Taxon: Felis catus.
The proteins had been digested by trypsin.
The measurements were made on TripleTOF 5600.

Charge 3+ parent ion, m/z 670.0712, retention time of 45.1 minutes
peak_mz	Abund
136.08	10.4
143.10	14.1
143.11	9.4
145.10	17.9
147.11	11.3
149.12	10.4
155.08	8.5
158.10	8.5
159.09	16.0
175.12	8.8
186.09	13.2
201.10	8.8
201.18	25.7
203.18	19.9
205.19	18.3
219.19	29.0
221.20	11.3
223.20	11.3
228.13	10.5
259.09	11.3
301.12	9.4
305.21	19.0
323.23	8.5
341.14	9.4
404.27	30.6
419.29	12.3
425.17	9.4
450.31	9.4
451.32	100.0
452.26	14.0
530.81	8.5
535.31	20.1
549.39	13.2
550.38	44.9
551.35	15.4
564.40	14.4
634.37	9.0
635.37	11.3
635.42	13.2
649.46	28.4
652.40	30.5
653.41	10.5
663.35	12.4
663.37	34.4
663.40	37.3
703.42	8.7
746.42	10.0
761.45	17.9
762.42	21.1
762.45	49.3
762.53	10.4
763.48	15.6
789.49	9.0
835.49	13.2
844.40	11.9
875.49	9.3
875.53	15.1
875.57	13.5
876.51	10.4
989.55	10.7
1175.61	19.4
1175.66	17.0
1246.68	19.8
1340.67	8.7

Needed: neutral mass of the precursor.
Computed: 2007.192 Da. Method: (m/z − 1.00728) × 3.

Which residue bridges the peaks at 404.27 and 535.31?
The separation is 131.04, consistent with methionine (M) at residue mass 131.04.

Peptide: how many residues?
Length: 13 residues.

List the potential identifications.
[+304.2054]-VMQVLNADAIVVK[+304.2054], firm

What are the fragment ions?
y1 451.32, b4 762.45, y2 550.38, b3 663.37, b1 404.27, y3 649.46, b2 535.31, b9 1246.68, b8 1175.61, b5 875.53, a3 635.37, b6 989.55, y4 762.53

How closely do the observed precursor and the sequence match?
The calculated m/z equals 670.0743; accordingly, the error equals -4.7 ppm.

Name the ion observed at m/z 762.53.
m/z 762.53 is due to y4, that is, the last 4 residues (IVVK), charge 1+.

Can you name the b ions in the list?
b1, b2, b3, b4, b5, b6, b8 and b9.

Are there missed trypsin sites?
No, none.